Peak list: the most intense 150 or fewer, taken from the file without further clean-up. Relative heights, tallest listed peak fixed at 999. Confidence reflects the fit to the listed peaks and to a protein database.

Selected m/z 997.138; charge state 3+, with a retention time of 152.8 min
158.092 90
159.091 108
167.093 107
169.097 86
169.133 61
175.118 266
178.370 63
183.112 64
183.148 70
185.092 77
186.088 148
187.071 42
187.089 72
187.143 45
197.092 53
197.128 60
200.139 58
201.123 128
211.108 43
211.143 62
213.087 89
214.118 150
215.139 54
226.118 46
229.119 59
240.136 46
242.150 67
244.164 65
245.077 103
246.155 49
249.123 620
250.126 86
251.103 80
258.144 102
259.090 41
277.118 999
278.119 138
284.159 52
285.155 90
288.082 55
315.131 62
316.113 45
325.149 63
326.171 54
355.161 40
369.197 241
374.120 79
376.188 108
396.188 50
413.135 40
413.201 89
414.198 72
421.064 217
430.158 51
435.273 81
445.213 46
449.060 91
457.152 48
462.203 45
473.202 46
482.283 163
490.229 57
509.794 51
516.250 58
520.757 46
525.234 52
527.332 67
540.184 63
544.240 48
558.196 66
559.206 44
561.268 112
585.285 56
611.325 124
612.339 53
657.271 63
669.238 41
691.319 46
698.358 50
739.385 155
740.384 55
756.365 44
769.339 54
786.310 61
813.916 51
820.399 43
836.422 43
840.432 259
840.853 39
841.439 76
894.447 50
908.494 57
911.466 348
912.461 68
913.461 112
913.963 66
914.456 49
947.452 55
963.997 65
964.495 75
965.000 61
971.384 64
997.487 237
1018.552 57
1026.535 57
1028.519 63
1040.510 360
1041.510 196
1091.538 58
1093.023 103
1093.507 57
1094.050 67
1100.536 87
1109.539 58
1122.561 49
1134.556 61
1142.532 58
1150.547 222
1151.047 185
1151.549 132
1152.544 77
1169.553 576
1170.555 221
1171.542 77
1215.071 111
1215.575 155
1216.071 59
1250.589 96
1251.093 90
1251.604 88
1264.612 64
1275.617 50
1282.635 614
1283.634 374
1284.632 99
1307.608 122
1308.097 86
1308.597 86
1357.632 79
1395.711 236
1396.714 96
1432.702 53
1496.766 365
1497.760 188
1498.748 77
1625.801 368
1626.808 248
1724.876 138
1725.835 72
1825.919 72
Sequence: FEVNAEDEETTVETILEEATQEIH(cam)R
Conf.: 90%
Theoretical neutral mass: 2988.3836 Da
Intensity explained: 70%
Cleavages seen: 23 of 24
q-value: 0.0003
Order not fixed by the main ion series: F1-E2
Fragment assignments:
mz,ion
277.118,b_2
249.123,a_2
1282.635,y_10
1169.553,y_9
1283.634,y_10 iso1
1625.801,y_13
1496.766,y_12
1040.510,y_8
911.466,y_7
175.118,y_1
840.432,y_6
1626.808,y_13 iso1
369.197,y_2
1395.711,y_11
1150.547,y_19²⁺
1170.555,y_9 iso1
1041.510,y_8 iso1
1497.760,y_12 iso1
1151.047,y_19²⁺ iso1
482.283,y_3
739.385,y_5
1215.575,y_20²⁺ iso1
214.118,int. VN
186.088,int. NA
278.119,b_2 iso1
1724.876,y_14
1151.549,y_19²⁺ iso2
201.123,int. TV
611.325,y_4
1307.608,y_22²⁺
561.268,b_5
913.461,y_15²⁺
1215.071,y_20²⁺
376.188,b_3
1093.023,y_18²⁺
245.077,int. ED
1284.632,y_10 iso2
1250.589,y_21²⁺
1396.714,y_11 iso1
285.155,int. VNA
1251.093,y_21²⁺ iso1
158.092,y_1-NH3
1251.604,y_21²⁺ iso2
250.126,a_2 iso1
374.120,int. EDE
841.439,y_6 iso1
964.495,y_16²⁺ iso1
1825.919,y_15
414.198,int. EVNA
912.461,y_7 iso1
913.963,y_15²⁺ iso1
963.997,y_16²⁺
183.112,int. TV-H2O
1264.612,y_10-H2O
1028.519,y_17²⁺
315.131,int. NAE
965.000,y_16²⁺ iso2
197.128,int. TI-H2O
1216.071,y_20²⁺ iso2
229.119,int. EV
490.229,b_4
585.285,y_9²⁺
740.384,y_5 iso1
215.139,int. TI
430.158,int. NAED
894.447,y_7-NH3
698.358,y_11²⁺
914.456,y_15²⁺ iso2
544.240,b_5-NH3
473.202,b_4-NH3
520.757,y_8²⁺
187.143,int. TI-CO
316.113,int. AED
211.108,int. EV-H2O
259.090,int. EE

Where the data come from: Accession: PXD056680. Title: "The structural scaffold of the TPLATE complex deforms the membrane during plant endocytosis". Organism(s): Arabidopsis thaliana. The protease here was trypsin.